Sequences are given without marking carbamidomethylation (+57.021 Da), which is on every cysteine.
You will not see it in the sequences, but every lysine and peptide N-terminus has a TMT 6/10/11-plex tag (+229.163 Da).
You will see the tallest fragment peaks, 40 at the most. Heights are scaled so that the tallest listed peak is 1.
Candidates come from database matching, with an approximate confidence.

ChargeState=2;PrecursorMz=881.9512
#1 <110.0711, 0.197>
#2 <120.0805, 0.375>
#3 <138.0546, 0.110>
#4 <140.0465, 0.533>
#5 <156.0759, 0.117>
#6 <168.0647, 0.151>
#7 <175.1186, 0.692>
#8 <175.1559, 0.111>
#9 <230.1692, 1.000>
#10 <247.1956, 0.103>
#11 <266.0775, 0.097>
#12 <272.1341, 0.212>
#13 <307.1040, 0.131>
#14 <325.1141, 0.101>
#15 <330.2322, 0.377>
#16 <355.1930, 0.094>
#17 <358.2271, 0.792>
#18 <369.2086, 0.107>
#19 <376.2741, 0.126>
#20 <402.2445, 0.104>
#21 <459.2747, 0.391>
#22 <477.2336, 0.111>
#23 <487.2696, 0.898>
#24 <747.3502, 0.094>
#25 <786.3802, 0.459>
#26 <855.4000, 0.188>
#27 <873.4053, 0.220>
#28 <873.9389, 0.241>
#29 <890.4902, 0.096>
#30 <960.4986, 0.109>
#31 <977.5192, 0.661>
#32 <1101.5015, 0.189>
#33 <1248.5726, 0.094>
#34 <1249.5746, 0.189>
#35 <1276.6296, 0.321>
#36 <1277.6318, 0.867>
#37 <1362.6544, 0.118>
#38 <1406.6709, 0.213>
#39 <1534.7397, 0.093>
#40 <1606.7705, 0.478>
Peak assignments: y1 +R at 175.1186 | y3 +IN at 402.2445 | y7 at 890.4902 | y8 +S at 977.5192 | y11 +PSD at 1276.6296 | b1 +Q at 358.2271 | b2 +E at 487.2696 | b5 +PSD at 786.3802 | b6 +S at 873.4053 | b8 +PM at 1101.5015 | b9 +F at 1248.5726 | y2-NH3 at 272.1341 | y8-NH3 at 960.4986 | b6-H2O at 855.4000 | a1 at 330.2322 | a2 at 459.2747 | imm F at 120.0805 | cleaved tag at 230.1692
Best hit: QEPSDSPMFIINR 99%
Molecular formula: C74[13C]4H124N19[15N]O24S
Precursor error: -2.5 ppm
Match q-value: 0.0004
From protein: Desmoglein-1 (DSG1, Q02413)
Precursor neutral mass: 1761.888 Da
Order taken from the database: P3-D5, P7-M8, I11-N12

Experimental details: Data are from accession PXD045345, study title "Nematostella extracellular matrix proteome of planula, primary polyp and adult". The origin of the sample is Nematostella vectensis. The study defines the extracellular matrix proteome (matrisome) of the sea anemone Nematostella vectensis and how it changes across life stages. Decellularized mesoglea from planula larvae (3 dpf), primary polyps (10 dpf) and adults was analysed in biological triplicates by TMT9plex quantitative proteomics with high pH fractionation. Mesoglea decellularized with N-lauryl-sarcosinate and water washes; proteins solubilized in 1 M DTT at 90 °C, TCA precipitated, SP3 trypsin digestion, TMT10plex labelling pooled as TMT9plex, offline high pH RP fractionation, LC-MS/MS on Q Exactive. Enzyme: trypsin. Source instrument: Q Exactive.